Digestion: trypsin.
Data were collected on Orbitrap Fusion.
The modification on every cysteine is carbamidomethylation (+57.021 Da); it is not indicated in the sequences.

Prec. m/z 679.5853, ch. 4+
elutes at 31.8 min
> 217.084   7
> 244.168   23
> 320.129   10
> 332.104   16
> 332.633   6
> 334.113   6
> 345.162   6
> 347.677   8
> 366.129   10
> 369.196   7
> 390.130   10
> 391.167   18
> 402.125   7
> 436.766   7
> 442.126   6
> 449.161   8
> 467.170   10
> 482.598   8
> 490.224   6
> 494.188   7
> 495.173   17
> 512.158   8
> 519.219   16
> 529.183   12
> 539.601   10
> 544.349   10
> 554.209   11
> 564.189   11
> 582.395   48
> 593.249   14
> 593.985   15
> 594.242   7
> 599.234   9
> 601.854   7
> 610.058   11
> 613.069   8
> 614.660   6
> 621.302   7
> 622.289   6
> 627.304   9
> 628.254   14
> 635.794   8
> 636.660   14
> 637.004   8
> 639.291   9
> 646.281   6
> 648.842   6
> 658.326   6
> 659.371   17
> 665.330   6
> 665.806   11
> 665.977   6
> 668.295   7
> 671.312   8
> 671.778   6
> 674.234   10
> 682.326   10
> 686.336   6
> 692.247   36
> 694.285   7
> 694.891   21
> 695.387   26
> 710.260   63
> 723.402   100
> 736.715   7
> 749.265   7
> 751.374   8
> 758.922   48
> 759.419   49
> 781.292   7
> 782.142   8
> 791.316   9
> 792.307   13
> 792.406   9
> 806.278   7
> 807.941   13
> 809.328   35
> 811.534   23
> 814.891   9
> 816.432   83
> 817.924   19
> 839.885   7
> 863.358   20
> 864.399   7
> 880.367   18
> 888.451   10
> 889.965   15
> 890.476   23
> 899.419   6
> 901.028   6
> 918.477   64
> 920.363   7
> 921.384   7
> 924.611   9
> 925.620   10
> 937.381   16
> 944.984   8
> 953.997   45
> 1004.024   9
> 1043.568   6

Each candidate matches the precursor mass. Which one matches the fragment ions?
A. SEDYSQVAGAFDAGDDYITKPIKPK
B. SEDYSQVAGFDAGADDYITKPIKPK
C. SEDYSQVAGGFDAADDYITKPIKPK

B.

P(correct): 0.99
Peak annotations: 217.084 -> b2; 244.168 -> y2; 332.104 -> b3; 366.129 -> DYS internal; 482.598 -> y13(3+); 494.188 -> DYSQ internal; 495.173 -> b4; 544.349 -> y9(2+); 564.189 -> b5-18; 582.395 -> y5; 601.854 -> y10(2+); 659.371 -> y11(2+); 692.247 -> b6-18; 694.891 -> y12(2+); 695.387 -> y12(2+) isotope; 710.260 -> b6; 723.402 -> y13(2+); 758.922 -> y14(2+); 759.419 -> y14(2+) isotope; 791.316 -> b7-18; 792.307 -> b7-17; 809.328 -> b7; 811.534 -> y7; 816.432 -> y15(2+); 880.367 -> b8; 889.965 -> y16(2+); 918.477 -> y17(2+); 920.363 -> b9-17; 924.611 -> y8; 925.620 -> y8 isotope; 937.381 -> b9; 944.984 -> y18-18(2+); 953.997 -> y18(2+)